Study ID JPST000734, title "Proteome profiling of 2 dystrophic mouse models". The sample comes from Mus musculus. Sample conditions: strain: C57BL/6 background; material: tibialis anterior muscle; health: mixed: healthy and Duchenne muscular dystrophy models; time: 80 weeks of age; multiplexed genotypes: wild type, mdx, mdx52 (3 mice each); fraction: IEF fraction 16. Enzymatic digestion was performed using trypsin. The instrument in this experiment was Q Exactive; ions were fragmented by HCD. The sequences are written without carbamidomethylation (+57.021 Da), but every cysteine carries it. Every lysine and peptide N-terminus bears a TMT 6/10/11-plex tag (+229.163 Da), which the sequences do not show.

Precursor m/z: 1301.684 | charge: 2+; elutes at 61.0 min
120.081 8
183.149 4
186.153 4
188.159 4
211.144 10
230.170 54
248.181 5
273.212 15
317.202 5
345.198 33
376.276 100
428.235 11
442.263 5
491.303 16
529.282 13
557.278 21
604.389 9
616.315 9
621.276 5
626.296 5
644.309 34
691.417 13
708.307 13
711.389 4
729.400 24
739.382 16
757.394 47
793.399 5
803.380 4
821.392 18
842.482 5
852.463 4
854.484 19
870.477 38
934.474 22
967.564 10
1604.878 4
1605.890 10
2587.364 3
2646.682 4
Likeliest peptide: DM(+15.99)ESLLPLM(+15.99)NMVIYSIDK
How sure: 60%
Could also be: DM(+15.99)ESLLPLMNM(+15.99)VIYSIDK (35%)
From protein: PAT complex subunit CCDC47 (Ccdc47, Q9D024)
Position in protein: 375-392
Ions assigned (first sequence):
120.081 8 ?
183.149 4 int. LP-CO
186.153 4 ?
188.159 4 ?
211.144 10 int. LP
230.170 54 tag ion
248.181 5 ?
273.212 15 ?
317.202 5 a1
345.198 33 b1
376.276 100 y1
428.235 11 b2-CH4SO
442.263 5 ?
491.303 16 y2
529.282 13 ?
557.278 21 b3-CH4SO
604.389 9 y3
616.315 9 ?
621.276 5 b3
626.296 5 ?
644.309 34 b4-CH4SO
691.417 13 y4
708.307 13 b4
711.389 4 ?
729.400 24 ?
739.382 16 ?
757.394 47 b5-CH4SO
793.399 5 a5
803.380 4 b5-H2O
821.392 18 b5
842.482 5 ?
852.463 4 ?
854.484 19 y5
870.477 38 b6-CH4SO
934.474 22 b6
967.564 10 y6
1604.878 4 ?
1605.890 10 ?
2587.364 3 ?
2646.682 4 ?